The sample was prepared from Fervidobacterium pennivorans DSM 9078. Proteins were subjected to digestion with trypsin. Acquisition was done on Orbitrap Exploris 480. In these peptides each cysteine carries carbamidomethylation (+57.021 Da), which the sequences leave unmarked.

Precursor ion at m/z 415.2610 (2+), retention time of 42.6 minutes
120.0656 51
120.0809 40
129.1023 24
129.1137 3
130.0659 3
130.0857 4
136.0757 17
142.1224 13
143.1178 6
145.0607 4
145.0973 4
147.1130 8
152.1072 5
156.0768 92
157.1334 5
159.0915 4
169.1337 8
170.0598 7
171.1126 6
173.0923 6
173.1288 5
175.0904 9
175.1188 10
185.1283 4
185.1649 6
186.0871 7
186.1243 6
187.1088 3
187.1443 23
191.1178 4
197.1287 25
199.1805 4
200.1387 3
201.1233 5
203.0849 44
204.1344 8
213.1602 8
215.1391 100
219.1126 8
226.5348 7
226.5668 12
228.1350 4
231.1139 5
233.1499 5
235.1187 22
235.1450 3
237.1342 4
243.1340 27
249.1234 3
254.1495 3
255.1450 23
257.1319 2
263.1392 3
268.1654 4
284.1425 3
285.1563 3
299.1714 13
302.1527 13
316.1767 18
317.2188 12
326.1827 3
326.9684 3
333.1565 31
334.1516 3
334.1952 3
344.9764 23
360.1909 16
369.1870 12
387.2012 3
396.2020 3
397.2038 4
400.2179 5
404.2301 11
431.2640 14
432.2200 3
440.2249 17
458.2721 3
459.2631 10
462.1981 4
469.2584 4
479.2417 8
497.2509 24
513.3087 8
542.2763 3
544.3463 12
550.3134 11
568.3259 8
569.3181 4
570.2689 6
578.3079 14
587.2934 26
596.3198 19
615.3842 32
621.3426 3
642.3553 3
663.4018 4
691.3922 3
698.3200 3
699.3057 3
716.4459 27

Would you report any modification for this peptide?
No, nothing to report.

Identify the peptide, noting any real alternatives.
ITALNLGK
ID confidence: 99%
Alternative assignments: none

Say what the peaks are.
129.1023	y1-H2O+
130.0857	y1-NH3+
147.1130	y1+
186.1243	y2-H2O+
187.1088	y2-NH3+
187.1443	a2+
197.1287	b2-H2O+
204.1344	y2+
215.1391	b2+
268.1654	b3-H2O+
285.1563	internal-NLG
299.1714	internal-ALN
317.2188	y3+
400.2179	internal-TALN
431.2640	y4+
513.3087	b5+
544.3463	y5+
615.3842	y6+